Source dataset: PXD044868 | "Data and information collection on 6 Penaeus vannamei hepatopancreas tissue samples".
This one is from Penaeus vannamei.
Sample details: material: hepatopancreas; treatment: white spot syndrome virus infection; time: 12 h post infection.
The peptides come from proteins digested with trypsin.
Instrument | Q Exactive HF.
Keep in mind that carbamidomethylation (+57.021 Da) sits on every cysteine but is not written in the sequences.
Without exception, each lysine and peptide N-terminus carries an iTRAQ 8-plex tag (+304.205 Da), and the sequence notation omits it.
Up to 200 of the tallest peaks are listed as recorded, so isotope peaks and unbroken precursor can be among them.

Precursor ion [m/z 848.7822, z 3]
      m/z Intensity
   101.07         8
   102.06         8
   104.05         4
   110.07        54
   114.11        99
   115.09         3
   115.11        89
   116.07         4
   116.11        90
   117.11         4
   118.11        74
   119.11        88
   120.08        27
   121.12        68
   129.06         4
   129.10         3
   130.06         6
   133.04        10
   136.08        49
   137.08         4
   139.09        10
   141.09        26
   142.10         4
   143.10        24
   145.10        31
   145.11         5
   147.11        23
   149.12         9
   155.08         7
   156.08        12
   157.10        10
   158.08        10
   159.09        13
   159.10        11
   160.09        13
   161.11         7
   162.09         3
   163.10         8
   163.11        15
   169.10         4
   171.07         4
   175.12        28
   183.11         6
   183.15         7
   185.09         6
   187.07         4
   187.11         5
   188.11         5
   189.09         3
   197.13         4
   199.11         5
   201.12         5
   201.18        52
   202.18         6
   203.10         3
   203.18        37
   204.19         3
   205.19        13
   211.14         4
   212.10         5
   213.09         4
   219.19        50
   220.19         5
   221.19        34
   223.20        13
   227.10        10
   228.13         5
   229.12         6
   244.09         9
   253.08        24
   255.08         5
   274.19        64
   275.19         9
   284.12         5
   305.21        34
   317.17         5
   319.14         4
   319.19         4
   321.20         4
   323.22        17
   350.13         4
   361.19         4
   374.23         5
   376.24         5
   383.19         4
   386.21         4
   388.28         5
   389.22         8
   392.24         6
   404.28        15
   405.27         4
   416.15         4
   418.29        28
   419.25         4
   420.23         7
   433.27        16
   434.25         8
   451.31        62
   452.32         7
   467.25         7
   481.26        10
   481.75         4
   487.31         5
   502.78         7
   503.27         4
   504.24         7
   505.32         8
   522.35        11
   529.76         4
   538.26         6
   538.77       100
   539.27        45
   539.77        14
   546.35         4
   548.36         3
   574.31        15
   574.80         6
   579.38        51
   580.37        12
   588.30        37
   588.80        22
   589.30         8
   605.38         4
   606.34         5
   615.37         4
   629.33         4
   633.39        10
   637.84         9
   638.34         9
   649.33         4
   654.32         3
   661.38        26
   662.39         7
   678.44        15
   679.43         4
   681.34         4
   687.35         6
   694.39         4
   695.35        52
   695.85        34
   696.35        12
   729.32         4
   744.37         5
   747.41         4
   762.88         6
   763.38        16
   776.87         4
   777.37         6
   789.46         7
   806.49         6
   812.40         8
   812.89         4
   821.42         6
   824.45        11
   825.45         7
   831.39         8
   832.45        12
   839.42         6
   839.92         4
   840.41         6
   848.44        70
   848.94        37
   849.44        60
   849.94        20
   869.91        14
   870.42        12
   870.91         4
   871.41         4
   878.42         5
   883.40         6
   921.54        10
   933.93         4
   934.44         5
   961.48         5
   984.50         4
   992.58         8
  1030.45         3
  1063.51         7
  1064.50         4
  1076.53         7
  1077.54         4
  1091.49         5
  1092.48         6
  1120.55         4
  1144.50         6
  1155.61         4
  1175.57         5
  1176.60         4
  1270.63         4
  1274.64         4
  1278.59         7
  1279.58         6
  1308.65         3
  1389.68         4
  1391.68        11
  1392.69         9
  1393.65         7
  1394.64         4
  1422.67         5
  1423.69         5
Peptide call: QLDYHDVVDYADQVGAK
Confidence in the match: secure, 99%
Close rivals: nothing close
Monoisotopic mass: 2543.3117 Da; Intensity explained: 46%; Cleavages seen: 16 of 16; Protein match: Putative ras-related protein Rab-24 (C7M84_017024, A0A3R7SKS6); Species: Penaeus vannamei; Residues whose order the peaks leave open: none
Peak assignments:
101.07 Imm-Q
110.07 Imm-H
114.11 reporter
115.11 reporter
116.11 reporter
117.11 reporter
118.11 reporter
119.11 reporter
121.12 reporter
136.08 Imm-Y
137.08 Imm-Y iso1
228.13 int VGA
350.13 int DYA
416.15 int DYH
433.27 b1
451.31 y1
481.26 b5^2
522.35 y2
529.76 b6-H2O^2
538.77 b6^2
539.27 b6^2 iso1
539.77 b6^2 iso2
546.35 b2
579.38 y3
580.37 y3 iso1
588.30 b7^2
588.80 b7^2 iso1
589.30 b7^2 iso2
633.39 a3
637.84 b8^2
638.34 b8^2 iso1
661.38 b3
662.39 b3 iso1
678.44 y4
695.35 b9^2
695.85 b9^2 iso1
696.35 b9^2 iso2
812.40 b11^2
824.45 b4
825.45 b4 iso1
869.91 b12^2
870.42 b12^2 iso1
933.93 b13^2
992.58 y7
1076.53 b6
1077.54 b6 iso1
1389.68 b9